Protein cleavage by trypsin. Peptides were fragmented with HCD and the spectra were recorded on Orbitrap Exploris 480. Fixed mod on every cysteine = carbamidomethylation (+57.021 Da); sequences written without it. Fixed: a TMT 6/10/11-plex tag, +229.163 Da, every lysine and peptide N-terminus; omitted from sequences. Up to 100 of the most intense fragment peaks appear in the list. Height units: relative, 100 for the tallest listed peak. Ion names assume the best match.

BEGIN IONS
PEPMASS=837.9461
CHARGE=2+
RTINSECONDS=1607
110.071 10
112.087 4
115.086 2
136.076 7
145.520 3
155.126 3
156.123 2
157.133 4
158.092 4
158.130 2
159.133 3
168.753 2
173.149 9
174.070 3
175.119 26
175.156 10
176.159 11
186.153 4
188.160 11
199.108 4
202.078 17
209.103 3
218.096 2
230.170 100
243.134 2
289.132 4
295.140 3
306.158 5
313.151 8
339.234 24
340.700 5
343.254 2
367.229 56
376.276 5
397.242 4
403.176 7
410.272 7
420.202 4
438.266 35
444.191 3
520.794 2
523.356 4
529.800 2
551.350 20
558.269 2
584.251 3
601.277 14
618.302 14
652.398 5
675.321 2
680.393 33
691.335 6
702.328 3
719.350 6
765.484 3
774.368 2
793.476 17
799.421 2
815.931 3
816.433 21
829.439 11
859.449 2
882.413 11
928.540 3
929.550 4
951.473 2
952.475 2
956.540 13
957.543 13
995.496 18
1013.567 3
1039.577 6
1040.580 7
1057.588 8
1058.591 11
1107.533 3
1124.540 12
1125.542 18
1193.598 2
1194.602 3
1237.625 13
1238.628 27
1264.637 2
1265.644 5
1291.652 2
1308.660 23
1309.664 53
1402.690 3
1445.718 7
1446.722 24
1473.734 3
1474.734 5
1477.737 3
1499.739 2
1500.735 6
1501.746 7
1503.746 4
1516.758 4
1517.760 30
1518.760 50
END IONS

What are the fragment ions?
175.119: y1, 306.158: y2, 420.202: y3, 618.302: y5, 719.350: y6, 882.413: y7, 995.496: y8, 1124.540: y9, 1237.625: y10, 1308.660: y11, 367.229: b1, 438.266: b2, 551.350: b3, 680.393: b4, 793.476: b5, 956.540: b6, 1057.588: b7, 158.092: y1-17, 289.132: y2-17, 403.176: y3-17, 601.277: y5-17, 702.328: y6-17, 1039.577: b7-18, 339.234: a1, 410.272: a2, 523.356: a3, 652.398: a4, 765.484: a5, 928.540: a6, 829.439: parent-17^2+, 199.108: internal TP, 243.134: internal LE, 295.140: internal PTN-18, 313.151: internal PTN, 444.191: internal PTNM, 110.071: imm H, 112.087: imm R-17, 136.076: imm Y, 230.170: tag ion, 957.543: b6 13C, 1040.580: b7-18 13C, 1058.591: b7 13C

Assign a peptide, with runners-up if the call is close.
HALELYTPTNMR
Assignment confidence: 99%

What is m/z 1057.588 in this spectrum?
Ion b7 is the peak at m/z 1057.588: the first 7 residues (HALELYT), charge 1+.

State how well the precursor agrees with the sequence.
Compared with the calculated m/z (837.9454), the error amounts to +0.9 ppm.

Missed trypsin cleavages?
None present.

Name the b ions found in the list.
b1, b2, b3, b4, b5, b6 and b7.